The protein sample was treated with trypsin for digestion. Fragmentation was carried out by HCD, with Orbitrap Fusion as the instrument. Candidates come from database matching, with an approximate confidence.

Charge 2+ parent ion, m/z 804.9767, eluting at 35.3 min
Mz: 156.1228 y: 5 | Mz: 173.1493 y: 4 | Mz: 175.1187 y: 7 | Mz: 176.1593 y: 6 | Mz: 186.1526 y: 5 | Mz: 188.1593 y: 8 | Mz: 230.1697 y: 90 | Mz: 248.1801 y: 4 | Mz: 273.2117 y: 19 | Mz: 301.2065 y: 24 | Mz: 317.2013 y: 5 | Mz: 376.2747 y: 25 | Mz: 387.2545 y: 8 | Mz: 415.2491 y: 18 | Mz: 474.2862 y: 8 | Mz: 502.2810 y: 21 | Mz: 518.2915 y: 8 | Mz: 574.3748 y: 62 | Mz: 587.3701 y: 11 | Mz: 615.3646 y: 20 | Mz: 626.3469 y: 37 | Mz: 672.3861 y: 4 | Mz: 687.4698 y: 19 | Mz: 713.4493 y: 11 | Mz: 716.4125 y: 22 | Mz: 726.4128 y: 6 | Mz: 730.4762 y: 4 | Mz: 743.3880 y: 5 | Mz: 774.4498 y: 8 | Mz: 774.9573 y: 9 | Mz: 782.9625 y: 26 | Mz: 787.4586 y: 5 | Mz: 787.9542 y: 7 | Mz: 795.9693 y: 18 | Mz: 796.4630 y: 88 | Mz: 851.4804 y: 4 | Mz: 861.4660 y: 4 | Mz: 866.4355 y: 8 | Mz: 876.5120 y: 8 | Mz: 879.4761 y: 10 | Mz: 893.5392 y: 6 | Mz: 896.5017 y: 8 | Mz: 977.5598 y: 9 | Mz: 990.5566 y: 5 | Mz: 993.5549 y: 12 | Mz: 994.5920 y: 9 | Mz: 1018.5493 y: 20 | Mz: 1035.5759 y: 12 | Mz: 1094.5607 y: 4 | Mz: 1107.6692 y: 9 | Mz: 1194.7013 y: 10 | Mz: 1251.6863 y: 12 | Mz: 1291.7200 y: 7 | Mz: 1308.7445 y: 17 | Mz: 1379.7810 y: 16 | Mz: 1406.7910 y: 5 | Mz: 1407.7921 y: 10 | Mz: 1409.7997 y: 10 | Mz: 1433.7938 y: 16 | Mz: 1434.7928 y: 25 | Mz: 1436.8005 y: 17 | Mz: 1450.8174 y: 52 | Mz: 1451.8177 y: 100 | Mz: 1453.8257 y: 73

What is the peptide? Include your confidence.
(tmt)-ANSLTYRPTK(tmt) (confidence 99%)

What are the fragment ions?
230.1697: intact tag
273.2117: a1
301.2065: b1
376.2747: y1
387.2545: a2
415.2491: b2
474.2862: a3
502.2810: b3
518.2915: b7 2+
574.3748: y3
587.3701: a4
615.3646: b4
713.4493: y4-NH3
716.4125: b5
730.4762: y4
795.9693: precursor-H2O 2+
796.4630: precursor-NH3 2+
851.4804: a6
861.4660: b6-H2O
876.5120: y5-NH3
879.4761: b6
893.5392: y5
977.5598: y6-NH3
994.5920: y6
1018.5493: b7-NH3
1035.5759: b7
1107.6692: y7
1194.7013: y8
1291.7200: y9-NH3
1308.7445: y9